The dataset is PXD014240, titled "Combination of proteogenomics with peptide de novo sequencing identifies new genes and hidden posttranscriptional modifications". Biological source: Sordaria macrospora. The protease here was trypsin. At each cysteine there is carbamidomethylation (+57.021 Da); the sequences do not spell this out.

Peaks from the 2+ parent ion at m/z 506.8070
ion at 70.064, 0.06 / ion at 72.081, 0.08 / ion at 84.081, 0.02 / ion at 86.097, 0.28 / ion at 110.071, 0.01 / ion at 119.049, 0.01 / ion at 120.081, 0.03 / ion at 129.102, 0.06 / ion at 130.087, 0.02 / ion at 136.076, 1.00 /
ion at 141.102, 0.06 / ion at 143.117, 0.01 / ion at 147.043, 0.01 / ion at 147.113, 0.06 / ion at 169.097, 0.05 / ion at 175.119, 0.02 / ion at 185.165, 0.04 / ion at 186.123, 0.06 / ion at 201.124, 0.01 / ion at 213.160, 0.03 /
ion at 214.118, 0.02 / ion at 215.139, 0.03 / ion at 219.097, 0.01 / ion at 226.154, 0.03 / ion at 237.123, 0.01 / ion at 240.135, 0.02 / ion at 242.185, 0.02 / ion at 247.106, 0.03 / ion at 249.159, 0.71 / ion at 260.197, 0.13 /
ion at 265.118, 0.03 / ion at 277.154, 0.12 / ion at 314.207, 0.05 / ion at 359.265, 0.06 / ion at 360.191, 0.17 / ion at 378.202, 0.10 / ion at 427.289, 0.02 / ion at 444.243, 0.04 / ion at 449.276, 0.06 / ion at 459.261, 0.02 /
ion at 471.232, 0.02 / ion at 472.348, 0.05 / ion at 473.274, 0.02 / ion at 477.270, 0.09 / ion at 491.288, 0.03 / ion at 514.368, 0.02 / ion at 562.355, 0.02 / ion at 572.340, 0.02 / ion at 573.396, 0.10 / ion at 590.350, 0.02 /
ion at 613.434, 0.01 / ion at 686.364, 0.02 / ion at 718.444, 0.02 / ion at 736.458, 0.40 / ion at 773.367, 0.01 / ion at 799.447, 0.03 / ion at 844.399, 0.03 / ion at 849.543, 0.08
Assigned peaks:
147.113,y1
260.197,y2
359.265,y3
472.348,y4
573.396,y5
736.458,y6
849.543,y7
277.154,b2
129.102,y1-H2O
130.087,y1-NH3
242.185,y2-H2O
718.444,y6-H2O
249.159,a2
185.165,internal LV-CO
213.160,internal LV
215.139,internal TL
237.123,internal YT-CO
247.106,internal YT-H2O
265.118,internal YT
314.207,internal TLV
360.191,internal LYT-H2O
378.202,internal LYT
427.289,internal TLVL
477.270,internal YTLV
491.288,internal LYTL
72.081,immonium V
84.081,immonium K-NH3
86.097,immonium L/I
136.076,immonium Y
Sequences that fit:
- YLYTLVLK (prob. 0.99)
Modifications: none
Molecular formula: C51H81N9O12
Calculated monoisotopic mass: 1011.6005 Da
Backbone bonds with an ion: 7 of 7
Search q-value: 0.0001
Species: Sordaria macrospora
Order not shown by the fragments: none